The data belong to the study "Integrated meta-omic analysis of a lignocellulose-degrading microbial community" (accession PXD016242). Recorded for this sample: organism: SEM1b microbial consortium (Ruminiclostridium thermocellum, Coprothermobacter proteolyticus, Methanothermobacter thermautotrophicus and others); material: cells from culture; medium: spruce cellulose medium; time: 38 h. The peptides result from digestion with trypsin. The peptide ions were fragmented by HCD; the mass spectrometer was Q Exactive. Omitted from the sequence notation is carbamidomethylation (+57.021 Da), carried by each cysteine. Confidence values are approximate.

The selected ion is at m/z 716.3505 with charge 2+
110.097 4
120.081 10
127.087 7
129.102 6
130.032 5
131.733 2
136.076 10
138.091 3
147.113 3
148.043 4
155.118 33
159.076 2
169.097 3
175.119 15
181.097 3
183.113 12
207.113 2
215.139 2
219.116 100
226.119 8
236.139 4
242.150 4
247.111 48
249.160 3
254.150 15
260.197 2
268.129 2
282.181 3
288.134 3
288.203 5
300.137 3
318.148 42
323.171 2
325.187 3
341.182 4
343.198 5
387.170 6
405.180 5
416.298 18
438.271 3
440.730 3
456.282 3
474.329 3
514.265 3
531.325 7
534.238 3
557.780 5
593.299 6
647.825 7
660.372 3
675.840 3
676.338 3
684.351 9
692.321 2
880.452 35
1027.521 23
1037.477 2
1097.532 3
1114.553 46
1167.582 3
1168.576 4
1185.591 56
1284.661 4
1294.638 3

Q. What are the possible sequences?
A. M[Oxidation]VASFYGEDKIR [0.99]

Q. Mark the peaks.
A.
| m/z | ion |
|---|---|
| 175.12 | y1 |
| 288.20 | y2 |
| 416.30 | y3 |
| 531.33 | y4 |
| 660.37 | y5 |
| 880.45 | y7 |
| 440.73 | y7++ |
| 1027.52 | y8 |
| 514.27 | y8++ |
| 1114.55 | y9 |
| 557.78 | y9++ |
| 1185.59 | y10 |
| 593.30 | y10++ |
| 1284.66 | y11 |
| 247.11 | b2 |
| 318.15 | b3 |
| 405.18 | b4 |
| 1097.53 | y9-NH3 |
| 1167.58 | y10-H2O |
| 183.11 | b2-CH4SO |
| 254.15 | b3-CH4SO |
| 300.14 | b3-H2O |
| 341.18 | b4-CH4SO |
| 387.17 | b4-H2O |
| 534.24 | b5-H2O |
| 219.12 | a2 |
| 684.35 | parent-CH4SO++ |
| 159.08 | internal-AS |
| 120.08 | Imm-F |
| 136.08 | Imm-Y |
| 1168.58 | y10-H2O iso1 |

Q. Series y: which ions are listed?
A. y1, y2, y3, y4, y5, y7, y8, y9, y10 and y11.

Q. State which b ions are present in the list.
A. b2, b3 and b4.

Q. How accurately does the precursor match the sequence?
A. The mass error is 0.0 ppm, as the calculated m/z is 716.3505.